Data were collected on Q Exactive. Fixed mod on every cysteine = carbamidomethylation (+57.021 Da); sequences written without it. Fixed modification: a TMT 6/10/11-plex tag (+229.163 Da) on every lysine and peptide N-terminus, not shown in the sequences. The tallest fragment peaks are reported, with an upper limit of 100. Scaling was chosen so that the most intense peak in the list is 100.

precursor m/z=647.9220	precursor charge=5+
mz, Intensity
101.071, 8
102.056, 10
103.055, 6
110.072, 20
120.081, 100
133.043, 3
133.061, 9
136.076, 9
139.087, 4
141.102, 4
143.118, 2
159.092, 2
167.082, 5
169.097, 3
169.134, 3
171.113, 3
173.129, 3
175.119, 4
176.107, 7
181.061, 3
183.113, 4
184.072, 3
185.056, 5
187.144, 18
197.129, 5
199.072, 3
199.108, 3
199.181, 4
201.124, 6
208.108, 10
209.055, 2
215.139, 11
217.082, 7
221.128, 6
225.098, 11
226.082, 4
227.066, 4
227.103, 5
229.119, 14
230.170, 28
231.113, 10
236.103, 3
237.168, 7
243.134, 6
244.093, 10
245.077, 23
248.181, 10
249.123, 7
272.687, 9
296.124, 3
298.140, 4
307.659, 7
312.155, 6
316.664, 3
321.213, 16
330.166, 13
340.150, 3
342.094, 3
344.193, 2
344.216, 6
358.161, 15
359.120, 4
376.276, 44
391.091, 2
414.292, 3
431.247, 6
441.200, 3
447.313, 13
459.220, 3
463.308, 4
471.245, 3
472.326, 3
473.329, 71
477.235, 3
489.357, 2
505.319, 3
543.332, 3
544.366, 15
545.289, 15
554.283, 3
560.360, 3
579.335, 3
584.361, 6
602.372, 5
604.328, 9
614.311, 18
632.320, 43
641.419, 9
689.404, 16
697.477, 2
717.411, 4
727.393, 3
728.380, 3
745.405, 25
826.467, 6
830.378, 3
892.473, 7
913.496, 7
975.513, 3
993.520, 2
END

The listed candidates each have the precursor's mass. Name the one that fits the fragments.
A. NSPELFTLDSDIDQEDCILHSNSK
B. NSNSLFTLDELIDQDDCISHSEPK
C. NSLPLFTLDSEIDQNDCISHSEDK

B: NSNSLFTLDELIDQDDCISHSEPK.

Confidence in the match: 0.99
Fragment ions: 101.07: imm(Q), 102.06: imm(E), 110.07: imm(H), 120.08: imm(F), 133.04: imm(C(cam)), 173.13: internal-SL-28, 183.11: internal-SL-18, 187.14: internal-TL-28, 197.13: internal-TL-18, 199.07: internal-SE-18, 199.11: internal-EP-28, 201.12: internal-SL, 215.14: internal-TL, 217.08: internal-SE, 221.13: internal-FT-28, 225.10: internal-SH, 227.07: internal-DE-18, 227.10: internal-EP, 229.12: internal-LD, 230.17: tag ion, 231.11: internal-FT-18, 237.17: y2^2, 243.13: internal-EL, 244.09: internal-DQ, 245.08: internal-DE, 249.12: internal-FT, 312.16: internal-TLD-18, 330.17: internal-TLD, 340.15: internal-LDE-18, 344.22: b1, 358.16: internal-LDE, 359.12: internal-DQD, 376.28: y1, 391.09: internal-DDC, 431.25: b2, 471.25: internal-LDEL, 473.33: y2, 477.24: internal-FTLD, 545.29: b3, 584.36: y3-18, 602.37: y3, 604.33: a4, 614.31: b4-18, 632.32: b4, 689.40: y4, 717.41: a5, 727.39: b5-18, 728.38: b5-17, 745.41: b5, 826.47: y5, 830.38: y12^2, 892.47: b6, 913.50: y6, 975.51: b7-18, 993.52: b7